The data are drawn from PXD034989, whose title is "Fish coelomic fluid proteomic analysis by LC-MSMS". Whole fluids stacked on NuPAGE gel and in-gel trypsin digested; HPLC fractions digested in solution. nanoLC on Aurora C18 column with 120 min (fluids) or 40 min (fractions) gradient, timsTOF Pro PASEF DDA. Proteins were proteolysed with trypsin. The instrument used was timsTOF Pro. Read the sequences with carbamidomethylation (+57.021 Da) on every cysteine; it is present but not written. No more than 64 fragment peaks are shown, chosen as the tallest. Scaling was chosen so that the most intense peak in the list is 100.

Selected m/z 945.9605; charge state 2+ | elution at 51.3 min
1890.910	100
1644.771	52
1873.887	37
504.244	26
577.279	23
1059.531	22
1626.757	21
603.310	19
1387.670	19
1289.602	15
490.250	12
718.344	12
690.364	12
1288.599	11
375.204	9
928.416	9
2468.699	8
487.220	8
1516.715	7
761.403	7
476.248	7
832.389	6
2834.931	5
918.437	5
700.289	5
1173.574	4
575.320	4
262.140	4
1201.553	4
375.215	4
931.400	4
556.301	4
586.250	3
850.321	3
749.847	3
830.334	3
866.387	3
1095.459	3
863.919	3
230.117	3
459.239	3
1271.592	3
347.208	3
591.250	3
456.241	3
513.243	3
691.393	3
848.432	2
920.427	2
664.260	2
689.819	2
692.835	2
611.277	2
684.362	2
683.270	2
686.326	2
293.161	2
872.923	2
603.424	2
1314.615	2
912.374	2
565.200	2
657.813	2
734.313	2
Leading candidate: FVQEVDNNPSALSEVDK, probability 0.99
Precursor error: +3.0 ppm
Matched intensity: 76%
Cleavages seen: 12 of 16
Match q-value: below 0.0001
Protein: Multiple inositol polyphosphate phosphatase 1 (LOC116055165, A0A8C9ZC02)
Location: 218-234
Neutral mass: 1889.906 Da
Interpreted peaks:
1890.910	100 (parent)
1644.771	52 (y15)
1873.887	37 (unassigned)
504.244	26 (b4)
577.279	23 (y5)
1059.531	22 (y10)
1626.757	21 (y15-H2O)
603.310	19 (b5)
1387.670	19 (y13)
1289.602	15 (y12 13C)
490.250	12 (y4)
718.344	12 (b6)
690.364	12 (y6)
1288.599	11 (y12)
375.204	9 (b3)
928.416	9 (b8-H2O)
2468.699	8 (unassigned)
487.220	8 (b4-NH3)
1516.715	7 (y14)
761.403	7 (y7)
476.248	7 (a4)
832.389	6 (b7)
2834.931	5 (unassigned)
918.437	5 (unassigned)
700.289	5 (unassigned)
1173.574	4 (y11)
575.320	4 (a5)
262.140	4 (y2)
1201.553	4 (b11)
375.215	4 (unassigned)
931.400	4 (unassigned)
556.301	4 (unassigned)
586.250	3 (unassigned)
850.321	3 (unassigned)
749.847	3 (y14-H2O^2+)
830.334	3 (unassigned)
866.387	3 (unassigned)
1095.459	3 (unassigned)
863.919	3 (y16-NH3^2+)
230.117	3 (unassigned)
459.239	3 (unassigned)
1271.592	3 (y12-NH3)
347.208	3 (a3)
591.250	3 (unassigned)
456.241	3 (unassigned)
513.243	3 (unassigned)
691.393	3 (unassigned)
848.432	2 (y8)
920.427	2 (unassigned)
664.260	2 (unassigned)
689.819	2 (unassigned)
692.835	2 (unassigned)
611.277	2 (unassigned)
684.362	2 (unassigned)
683.270	2 (unassigned)
686.326	2 (unassigned)
293.161	2 (unassigned)
872.923	2 (unassigned)
603.424	2 (unassigned)
1314.615	2 (b12)
912.374	2 (unassigned)
565.200	2 (unassigned)
657.813	2 (unassigned)
734.313	2 (unassigned)